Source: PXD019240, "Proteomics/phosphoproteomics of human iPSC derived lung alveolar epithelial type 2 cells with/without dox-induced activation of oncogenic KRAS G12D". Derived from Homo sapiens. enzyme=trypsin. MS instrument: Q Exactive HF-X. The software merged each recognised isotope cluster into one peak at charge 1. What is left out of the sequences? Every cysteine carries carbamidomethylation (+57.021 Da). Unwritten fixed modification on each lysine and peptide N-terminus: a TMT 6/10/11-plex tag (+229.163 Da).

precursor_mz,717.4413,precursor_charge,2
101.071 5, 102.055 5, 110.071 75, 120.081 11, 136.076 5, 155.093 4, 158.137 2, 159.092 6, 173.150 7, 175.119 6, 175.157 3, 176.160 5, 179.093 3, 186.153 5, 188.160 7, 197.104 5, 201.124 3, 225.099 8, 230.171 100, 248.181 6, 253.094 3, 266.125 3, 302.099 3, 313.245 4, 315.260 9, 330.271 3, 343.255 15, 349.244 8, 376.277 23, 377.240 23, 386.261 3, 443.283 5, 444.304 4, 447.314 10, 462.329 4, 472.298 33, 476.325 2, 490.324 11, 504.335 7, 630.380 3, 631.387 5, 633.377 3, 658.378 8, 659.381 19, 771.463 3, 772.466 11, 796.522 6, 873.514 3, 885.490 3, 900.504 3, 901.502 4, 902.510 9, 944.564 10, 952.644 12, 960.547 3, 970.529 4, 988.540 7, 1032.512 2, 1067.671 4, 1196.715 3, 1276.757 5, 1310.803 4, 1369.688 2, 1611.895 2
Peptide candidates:
  FLPTLEQK 0.98
Chemical formula: C62[13C]8H114N12[15N]2O17; Theoretical neutral mass: 1432.8695 Da; Mass error: -1.0 ppm; Share of listed intensity explained: 36%; Bond coverage: 5 of 7; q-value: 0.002; From protein: Neugrin (NGRN, Q9NPE2); Neutral mass: 1432.868 Da
Peak labels: 376.277: y(1) | 504.335: y(2) | 633.377: y(3) | 944.564: y(6) | 377.240: b(1) | 490.324: b(2) | 349.244: a(1) | 462.329: a(2) | 101.071: immonium Q | 102.055: immonium E | 120.081: immonium F | 230.171: whole tag